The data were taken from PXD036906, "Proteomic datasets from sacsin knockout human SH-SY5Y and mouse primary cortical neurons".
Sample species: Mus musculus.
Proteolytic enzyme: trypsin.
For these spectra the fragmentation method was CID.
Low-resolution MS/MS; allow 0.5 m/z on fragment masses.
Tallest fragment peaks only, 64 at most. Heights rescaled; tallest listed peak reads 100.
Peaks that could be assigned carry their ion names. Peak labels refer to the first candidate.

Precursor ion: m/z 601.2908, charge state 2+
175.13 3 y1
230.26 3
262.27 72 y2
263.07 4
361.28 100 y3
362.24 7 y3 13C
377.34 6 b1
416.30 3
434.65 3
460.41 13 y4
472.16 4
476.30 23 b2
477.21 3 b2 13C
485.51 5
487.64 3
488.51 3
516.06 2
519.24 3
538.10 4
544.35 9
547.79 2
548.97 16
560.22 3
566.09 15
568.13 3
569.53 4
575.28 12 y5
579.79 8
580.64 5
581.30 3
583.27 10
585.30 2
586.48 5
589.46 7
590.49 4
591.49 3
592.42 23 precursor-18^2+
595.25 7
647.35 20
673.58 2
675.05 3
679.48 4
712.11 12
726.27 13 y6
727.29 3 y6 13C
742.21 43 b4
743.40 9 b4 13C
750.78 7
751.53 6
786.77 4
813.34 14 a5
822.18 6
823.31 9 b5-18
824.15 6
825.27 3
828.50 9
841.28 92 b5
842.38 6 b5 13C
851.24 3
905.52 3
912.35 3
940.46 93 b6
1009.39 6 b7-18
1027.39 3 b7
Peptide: [TMT6plex]-M[Oxidation]VC[Trioxidation]DVVSR (confidence 0.90)
Elemental formula: C44[13C]4H85N12[15N]O18S2
Calculated monoisotopic mass: 1200.5681 Da
Intensity explained: 70%
Bond coverage: 7 of 7
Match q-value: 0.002
Protein match: Guanine nucleotide-binding protein G(o) subunit alpha (Gnao1, P18872)
Residues: 106-113
Taxon: Mus musculus
Residues whose order the peaks leave open: none